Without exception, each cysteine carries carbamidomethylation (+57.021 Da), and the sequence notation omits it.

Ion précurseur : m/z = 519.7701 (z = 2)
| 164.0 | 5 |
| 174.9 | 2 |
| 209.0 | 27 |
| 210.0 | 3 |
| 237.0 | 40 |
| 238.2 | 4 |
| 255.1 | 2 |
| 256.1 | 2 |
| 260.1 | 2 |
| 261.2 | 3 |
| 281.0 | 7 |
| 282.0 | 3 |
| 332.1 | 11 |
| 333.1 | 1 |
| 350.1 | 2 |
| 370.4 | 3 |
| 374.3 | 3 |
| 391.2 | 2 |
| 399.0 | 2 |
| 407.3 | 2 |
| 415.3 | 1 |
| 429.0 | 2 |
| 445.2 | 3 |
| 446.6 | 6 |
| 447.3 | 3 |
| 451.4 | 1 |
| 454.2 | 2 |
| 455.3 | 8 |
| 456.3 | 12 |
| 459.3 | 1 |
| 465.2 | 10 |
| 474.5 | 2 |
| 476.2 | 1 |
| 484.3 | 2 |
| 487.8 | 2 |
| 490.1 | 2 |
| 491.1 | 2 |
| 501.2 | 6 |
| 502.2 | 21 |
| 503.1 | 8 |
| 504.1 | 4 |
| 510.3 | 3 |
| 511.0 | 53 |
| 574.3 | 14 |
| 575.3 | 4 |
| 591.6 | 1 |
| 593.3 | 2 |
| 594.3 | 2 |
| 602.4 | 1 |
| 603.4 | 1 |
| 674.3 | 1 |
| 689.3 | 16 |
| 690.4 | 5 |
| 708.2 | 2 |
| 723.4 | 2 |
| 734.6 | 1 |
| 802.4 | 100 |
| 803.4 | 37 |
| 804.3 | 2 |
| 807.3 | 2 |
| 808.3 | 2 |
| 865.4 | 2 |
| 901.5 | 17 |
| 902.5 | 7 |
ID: HVLDENVGR, probability 99%
Calculated monoisotopic mass: 1037.5254 Da
Precursor error: +0.2 ppm
Intensity explained: 69%
Cleavages seen: 5 of 8
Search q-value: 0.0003
Organism: Thermaerobacillus caldiproteolyticus
Neutral mass: 1037.526 Da
Order not fixed by the main ion series: N6-R9
Annotated peaks:
209.0	a2
237.0	b2
332.1	b3-H2O
350.1	b3
445.2	y4
447.3	b4-H2O
465.2	b4
511.0	parent-H2O++
574.3	y5
575.3	y5 isotope
594.3	b5
689.3	y6
802.4	y7
803.4	y7 isotope
901.5	y8
902.5	y8 isotope

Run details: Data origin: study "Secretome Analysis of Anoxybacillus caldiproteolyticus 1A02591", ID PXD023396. The sample originates from Thermaerobacillus caldiproteolyticus. Secreted proteases of a thermophilic deep-sea hydrothermal vent bacterium were surveyed to understand its role in organic nitrogen degradation. The strain was grown in casein medium and the culture supernatant proteome was analysed in a single run. Sample details: strain: 1A02591; material: culture supernatant (secretome); medium: casein medium (0.3% casein, 0.2% yeast extract, artificial seawater, pH 7.5); time: 12 h growth at 55°C; extract: TCA/acetone precipitated proteins, trypsin digest; genome: JAEILW000000000. Enzymatic digestion was performed using trypsin. Measured on LTQ Orbitrap Elite (CID). MS2 resolution: low (0.5 m/z tolerance).